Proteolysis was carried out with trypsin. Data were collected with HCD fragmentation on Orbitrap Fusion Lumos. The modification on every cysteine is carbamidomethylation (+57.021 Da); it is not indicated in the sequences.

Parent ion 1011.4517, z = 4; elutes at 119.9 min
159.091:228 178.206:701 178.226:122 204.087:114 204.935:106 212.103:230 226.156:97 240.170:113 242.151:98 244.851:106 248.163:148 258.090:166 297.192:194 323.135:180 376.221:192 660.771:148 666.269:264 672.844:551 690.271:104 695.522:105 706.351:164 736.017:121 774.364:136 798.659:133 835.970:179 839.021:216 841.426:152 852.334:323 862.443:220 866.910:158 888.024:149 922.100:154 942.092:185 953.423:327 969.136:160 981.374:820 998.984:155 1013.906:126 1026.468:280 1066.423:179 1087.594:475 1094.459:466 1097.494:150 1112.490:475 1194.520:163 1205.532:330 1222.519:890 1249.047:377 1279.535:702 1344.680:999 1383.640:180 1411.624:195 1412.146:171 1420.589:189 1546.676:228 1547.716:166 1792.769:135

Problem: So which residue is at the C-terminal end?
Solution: Lysine [K].

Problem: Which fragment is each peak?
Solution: 248.163 -> y2 | 376.221 -> y3 | 706.351 -> y6 | 862.443 -> y8 | 1087.594 -> y10 | 1344.680 -> y12 | 672.844 -> y12^2 | 866.910 -> y15^2 | 1026.468 -> y18^2 | 1112.490 -> y20^2 | 1205.532 -> y21^2 | 922.100 -> y25^3 | 666.269 -> b5 | 852.334 -> b7 | 981.374 -> b8 | 1094.459 -> b9 | 1222.519 -> b10 | 1279.535 -> b11 | 1546.676 -> b14 | 1249.047 -> b22^2 | 1194.520 -> a10 | 212.103 -> int GPG | 226.156 -> int PK | 242.151 -> int LQ | 258.090 -> int PC | 159.091 -> imm. W

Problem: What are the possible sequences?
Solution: FRCSDGEELQGPGLSWGDFGDWSDPCPKGVCGLQTK
Assignment confidence: 99%
Also possible: none in contention